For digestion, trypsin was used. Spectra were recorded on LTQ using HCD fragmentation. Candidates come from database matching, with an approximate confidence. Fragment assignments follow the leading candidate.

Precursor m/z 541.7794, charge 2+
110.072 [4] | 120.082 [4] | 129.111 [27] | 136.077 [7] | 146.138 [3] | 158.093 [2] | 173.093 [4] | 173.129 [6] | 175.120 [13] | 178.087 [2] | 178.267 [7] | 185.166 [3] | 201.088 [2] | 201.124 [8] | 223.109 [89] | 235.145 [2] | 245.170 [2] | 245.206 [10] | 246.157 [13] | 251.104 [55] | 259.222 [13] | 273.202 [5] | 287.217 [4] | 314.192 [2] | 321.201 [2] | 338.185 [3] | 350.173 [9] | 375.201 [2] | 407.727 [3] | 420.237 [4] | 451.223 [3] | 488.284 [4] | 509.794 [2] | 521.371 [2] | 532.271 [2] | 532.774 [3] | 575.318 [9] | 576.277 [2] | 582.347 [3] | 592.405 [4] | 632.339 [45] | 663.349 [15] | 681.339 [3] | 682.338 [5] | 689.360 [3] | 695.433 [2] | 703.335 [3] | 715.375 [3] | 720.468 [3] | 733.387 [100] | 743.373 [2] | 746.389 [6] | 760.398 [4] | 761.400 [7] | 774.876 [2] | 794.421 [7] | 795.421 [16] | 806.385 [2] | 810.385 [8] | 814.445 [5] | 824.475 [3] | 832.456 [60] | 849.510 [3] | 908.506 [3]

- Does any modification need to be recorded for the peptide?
  Modifications to report: none.

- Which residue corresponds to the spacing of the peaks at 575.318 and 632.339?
  The gap comes to 57.021. The residue that fits is glycine (G), residue mass 57.021.

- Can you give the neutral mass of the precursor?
  A neutral mass of 1081.544 Da follows from (m/z − 1.00728) × 2.

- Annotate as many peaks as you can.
  136.077 is Imm-Y; 158.093 is y1-NH3; 173.093 is internal EA-CO; 173.129 is internal VT-CO; 175.120 is y1; 201.088 is internal EA; 201.124 is internal VT; 223.109 is a2; 246.157 is y2; 251.104 is b2; 350.173 is b3; 375.201 is y3; 407.727 is y8-H2O(2+); 451.223 is b4; 488.284 is y4; 532.774 is precursor-H2O(2+); 575.318 is y5; 632.339 is y6; 715.375 is y7-H2O; 733.387 is y7; 814.445 is y8-H2O; 832.456 is y8

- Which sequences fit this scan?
  SYVTGSLEAR
Posterior probability: 0.99
Not ruled out: none close

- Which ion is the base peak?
  The ion y7 gives the peak at m/z 733.387; it corresponds to the last 7 residues (TGSLEAR), charge 1+.